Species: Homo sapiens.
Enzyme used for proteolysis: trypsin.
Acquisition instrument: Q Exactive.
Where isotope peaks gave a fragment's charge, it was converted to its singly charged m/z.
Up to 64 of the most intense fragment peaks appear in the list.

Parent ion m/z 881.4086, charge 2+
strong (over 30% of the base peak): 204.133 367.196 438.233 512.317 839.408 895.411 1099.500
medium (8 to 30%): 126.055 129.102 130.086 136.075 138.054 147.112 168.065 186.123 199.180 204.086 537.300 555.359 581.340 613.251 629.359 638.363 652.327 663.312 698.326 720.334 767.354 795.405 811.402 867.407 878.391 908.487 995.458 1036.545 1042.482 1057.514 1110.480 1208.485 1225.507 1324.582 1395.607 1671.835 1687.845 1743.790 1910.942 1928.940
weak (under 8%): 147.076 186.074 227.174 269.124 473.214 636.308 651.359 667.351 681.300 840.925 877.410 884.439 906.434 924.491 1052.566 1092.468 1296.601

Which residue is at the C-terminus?
Lysine [K].

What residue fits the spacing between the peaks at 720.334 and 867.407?
Spacing 147.073 -> phenylalanine (F), residue mass 147.068.

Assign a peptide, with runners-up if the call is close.
LIERC[+47.9847]GFQDDVAYGK [90%]

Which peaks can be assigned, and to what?
y1 147.112
y2 204.133
y3 367.196
y4 438.233
y5 537.300
y6 652.327
y7 767.354
y8 895.411
y9 1042.482
y10 1099.500
b2 227.174
b4 512.317
b5 663.312
b6 720.334
b7 867.407
b8 995.458
b9 1110.480
b10 1225.507
b11 1324.582
b12 1395.607
y1-H2O 129.102
y1-NH3 130.086
y2-H2O 186.123
y8-NH3 878.391
b9-H2O 1092.468
b10-NH3 1208.485
a2 199.180
a7 839.408
imm(Y) 136.075

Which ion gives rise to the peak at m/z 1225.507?
The ion b10 accounts for m/z 1225.507: the first 10 residues (LIERCGFQDD), charge 1+.

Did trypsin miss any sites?
Yes, 1; the enzyme did not cut after R4.